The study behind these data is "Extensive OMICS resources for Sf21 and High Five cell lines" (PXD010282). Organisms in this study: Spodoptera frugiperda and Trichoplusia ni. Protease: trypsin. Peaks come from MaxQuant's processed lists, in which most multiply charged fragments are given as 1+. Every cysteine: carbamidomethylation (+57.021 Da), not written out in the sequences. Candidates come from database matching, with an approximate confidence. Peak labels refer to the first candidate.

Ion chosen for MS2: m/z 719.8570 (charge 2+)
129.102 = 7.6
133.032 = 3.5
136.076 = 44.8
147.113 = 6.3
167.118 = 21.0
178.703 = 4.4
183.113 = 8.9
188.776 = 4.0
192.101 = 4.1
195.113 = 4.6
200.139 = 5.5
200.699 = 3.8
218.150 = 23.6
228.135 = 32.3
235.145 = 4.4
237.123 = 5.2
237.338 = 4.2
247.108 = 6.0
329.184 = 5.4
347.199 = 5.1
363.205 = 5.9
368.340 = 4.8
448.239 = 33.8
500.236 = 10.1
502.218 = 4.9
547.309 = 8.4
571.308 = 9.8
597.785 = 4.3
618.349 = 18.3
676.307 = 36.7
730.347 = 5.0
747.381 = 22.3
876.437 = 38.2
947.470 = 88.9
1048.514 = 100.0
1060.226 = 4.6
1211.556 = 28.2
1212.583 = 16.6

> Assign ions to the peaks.
147.113 is y1, 218.150 is y2, 347.199 is y3, 448.239 is y4, 547.309 is y5, 618.349 is y6, 747.381 is y7, 876.437 is y8, 947.470 is y9, 1048.514 is y10, 1211.556 is y11, 228.135 is b3, 129.102 is y1-H2O, 329.184 is y3-H2O, 597.785 is y11-NH3^2, 200.139 is a3, 136.076 is imm(Y)

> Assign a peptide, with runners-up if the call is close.
AGVYTAEEAVTEAK
Est. probability: 0.99